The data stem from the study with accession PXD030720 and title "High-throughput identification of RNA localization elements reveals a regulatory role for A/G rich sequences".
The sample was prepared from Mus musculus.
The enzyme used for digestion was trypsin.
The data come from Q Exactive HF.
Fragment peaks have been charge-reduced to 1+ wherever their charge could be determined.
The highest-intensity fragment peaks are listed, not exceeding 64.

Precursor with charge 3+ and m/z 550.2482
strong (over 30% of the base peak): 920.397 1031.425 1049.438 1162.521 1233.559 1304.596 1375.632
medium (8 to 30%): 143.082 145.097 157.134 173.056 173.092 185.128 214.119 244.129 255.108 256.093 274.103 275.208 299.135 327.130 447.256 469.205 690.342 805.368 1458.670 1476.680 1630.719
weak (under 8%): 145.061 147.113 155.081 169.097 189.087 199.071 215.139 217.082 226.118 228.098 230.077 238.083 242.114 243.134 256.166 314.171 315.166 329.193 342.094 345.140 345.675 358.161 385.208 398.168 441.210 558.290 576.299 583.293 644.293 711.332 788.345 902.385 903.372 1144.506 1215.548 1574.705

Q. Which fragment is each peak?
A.
| m/z | ion |
|---|---|
| 147.113 | y1 +K |
| 275.208 | y2 +K |
| 447.256 | y4 +GD |
| 576.299 | y5 +E |
| 690.342 | y6 +N |
| 345.675 | y6++ |
| 805.368 | y7 +D |
| 920.397 | y8 +D |
| 1049.438 | y9 +E |
| 1162.521 | y10 +L |
| 1233.559 | y11 +A |
| 1304.596 | y12 +A |
| 1375.632 | y13 +A |
| 1476.680 | y14 +T |
| 173.056 | b2 +GD |
| 274.103 | b3 +T |
| 345.140 | b4 +A |
| 558.290 | y5-H2O |
| 788.345 | y7-NH3 |
| 902.385 | y8-H2O |
| 903.372 | y8-NH3 |
| 1031.425 | y9-H2O |
| 1144.506 | y10-H2O |
| 1215.548 | y11-H2O |
| 644.293 | y12-NH3++ |
| 1458.670 | y14-H2O |
| 256.093 | b3-H2O |
| 327.130 | b4-H2O |
| 398.168 | b5-H2O |
| 469.205 | b6-H2O |
| 711.332 | b8-H2O |
| 145.061 | a2 |
| 143.082 | int(AA) |
| 145.097 | int(TA-CO) |
| 155.081 | int(TA-H2O) |
| 157.134 | int(AL-CO) |
| 173.092 | int(TA) |
| 185.128 | int(AL) |
| 189.087 | int(DT-CO) |
| 199.071 | int(DT-H2O) |
| 214.119 | int(AAA) |
| 215.139 | int(LE-CO) |
| 217.082 | int(DT) |
| 230.077 | int(DN) |
| 243.134 | int(LE) |
| 244.129 | int(DK) |
| 256.166 | int(AAL) |
| 314.171 | int(ALE) |
| 315.166 | int(TAAA) |
| 358.161 | int(LED) |
| 385.208 | int(AALE) |

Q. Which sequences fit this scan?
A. GDTAAALEDDNEGDKK (confident)